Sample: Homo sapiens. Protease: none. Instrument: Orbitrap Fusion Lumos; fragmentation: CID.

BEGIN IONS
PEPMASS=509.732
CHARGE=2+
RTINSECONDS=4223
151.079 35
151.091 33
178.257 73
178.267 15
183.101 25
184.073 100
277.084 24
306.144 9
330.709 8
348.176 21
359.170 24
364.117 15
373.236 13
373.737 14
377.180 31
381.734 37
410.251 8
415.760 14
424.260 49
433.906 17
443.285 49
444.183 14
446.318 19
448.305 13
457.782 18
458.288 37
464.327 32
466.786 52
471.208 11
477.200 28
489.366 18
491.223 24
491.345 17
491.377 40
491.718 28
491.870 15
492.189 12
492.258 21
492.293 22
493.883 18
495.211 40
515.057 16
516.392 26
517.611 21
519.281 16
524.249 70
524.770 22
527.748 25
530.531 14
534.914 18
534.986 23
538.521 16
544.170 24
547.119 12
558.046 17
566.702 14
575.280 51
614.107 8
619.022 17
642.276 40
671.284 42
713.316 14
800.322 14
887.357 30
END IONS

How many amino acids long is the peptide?
9 residues in total.

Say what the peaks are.
306.144 → b3
348.176 → y3
359.170 → b4-H2O
364.117 → int M(ox)ES
377.180 → b4
477.200 → y4-H2O
495.211 → y4
524.249 → b5
642.276 → y5
671.284 → b6
713.316 → y6
800.322 → b7
887.357 → b8

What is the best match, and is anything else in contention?
SAFAFM(ox)ESL (very strong)

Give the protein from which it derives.
Short-chain dehydrogenase/reductase 3 (DHRS3, O75911), residues 194 to 202.

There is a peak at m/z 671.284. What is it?
Identity of m/z 671.284: b6 - the first 6 residues (SAFAFM), charge 1+.

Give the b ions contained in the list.
b3, b4, b5, b6, b7 and b8.